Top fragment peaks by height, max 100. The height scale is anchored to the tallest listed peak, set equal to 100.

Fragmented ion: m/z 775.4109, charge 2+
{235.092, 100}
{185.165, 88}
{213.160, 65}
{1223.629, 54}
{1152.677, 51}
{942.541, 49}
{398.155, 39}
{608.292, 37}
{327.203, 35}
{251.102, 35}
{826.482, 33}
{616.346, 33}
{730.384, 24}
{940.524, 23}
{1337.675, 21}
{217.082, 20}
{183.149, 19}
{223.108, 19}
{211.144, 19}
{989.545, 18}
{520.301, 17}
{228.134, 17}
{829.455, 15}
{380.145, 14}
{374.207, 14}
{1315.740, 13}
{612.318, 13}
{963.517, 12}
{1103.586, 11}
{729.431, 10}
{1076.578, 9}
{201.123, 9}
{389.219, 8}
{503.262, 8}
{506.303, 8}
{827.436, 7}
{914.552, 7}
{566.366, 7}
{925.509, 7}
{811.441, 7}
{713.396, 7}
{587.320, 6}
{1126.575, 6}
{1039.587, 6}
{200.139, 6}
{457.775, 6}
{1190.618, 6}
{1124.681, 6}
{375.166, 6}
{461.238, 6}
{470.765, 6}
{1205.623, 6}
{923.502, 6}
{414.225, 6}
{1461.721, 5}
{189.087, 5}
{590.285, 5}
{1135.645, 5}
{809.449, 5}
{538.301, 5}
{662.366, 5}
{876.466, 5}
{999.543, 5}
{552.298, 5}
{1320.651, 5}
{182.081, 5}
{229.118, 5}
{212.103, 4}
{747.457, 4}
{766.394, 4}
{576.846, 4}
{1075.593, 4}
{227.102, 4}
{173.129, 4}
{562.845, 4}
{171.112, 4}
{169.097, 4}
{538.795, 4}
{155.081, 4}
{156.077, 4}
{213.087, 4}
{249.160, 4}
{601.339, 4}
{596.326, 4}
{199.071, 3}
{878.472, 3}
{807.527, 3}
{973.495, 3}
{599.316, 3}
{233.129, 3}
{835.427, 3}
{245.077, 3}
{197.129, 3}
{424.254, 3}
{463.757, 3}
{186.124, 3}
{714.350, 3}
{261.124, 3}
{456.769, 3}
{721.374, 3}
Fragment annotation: y2 (235.09); y3 (398.16); y5 (608.29); y6 (721.37); y7 (835.43); y8 (963.52); y9 (1126.58); y10 (1223.63); y10 2+ (612.32); y11 (1337.68); b2 (213.16); b3 (327.20); b4 (424.25); b5 (587.32); b7 (829.46); b8 (942.54); b9 (1039.59); b9 2+ (520.30); b10 (1152.68); b10 2+ (576.85); b11 (1315.74); y2-H2O (217.08); y3-H2O (380.15); y5-H2O (590.29); y10-H2O (1205.62); y11-NH3 (1320.65); b7-H2O (811.44); b8-NH3 (925.51); b10-NH3 (1135.65); a2 (185.17); a10 (1124.68); int. LP-CO (183.15); int. IN-CO (200.14); int. LP (211.14); int. NP (212.10); int. YS-CO (223.11); int. IN (228.13); int. PY-CO (233.13); int. YS (251.10); int. PY (261.12); int. PIY (374.21); int. NPY (375.17); int. PYK (389.22); int. PIYS (461.24); int. NPYK (503.26); int. PYKNL (616.35); int. PYKNLP (713.40)
First choice: VINPYKNLPIYSE (prob. 0.90)
Chemical formula: C73H112N16O21; Share of listed intensity explained: 73%; Backbone bonds with an ion: 10 of 12; Observed mass: 1548.807 Da; Residues whose order the peaks leave open: V1-I2, S12-E13

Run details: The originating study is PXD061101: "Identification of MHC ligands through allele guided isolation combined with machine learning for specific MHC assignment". The sample was sourced from Homo sapiens. Keep in mind that nobody digested this sample with a protease before measuring it. Tandem mass spectra were obtained on Q Exactive by means of HCD fragmentation.